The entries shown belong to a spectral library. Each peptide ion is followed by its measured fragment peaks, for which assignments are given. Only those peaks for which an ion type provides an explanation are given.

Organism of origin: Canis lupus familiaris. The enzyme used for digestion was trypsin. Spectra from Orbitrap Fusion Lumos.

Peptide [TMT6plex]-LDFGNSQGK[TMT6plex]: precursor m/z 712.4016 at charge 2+
230.170: 999 = cleaved tag
458.282: 670 = b2
966.523: 343 = y7
433.298: 241 = y2
1081.545: 234 = y8
819.455: 221 = y6
315.260: 215 = a1
343.255: 199 = b1
648.390: 169 = y4
776.416: 139 = b5
430.287: 127 = a2
561.357: 104 = y3
376.276: 104 = y1
991.506: 91 = b7
605.351: 90 = b3
662.373: 86 = b4
762.432: 79 = y5
863.448: 79 = b6
577.356: 63 = a3
835.453: 62 = a6
748.420: 49 = a5
1048.527: 45 = b8
544.330: 43 = y3-NH3
949.493: 41 = y7-NH3
1064.523: 37 = y8-NH3
963.513: 36 = a7
745.408: 33 = y5-NH3
Chance of being right: 99%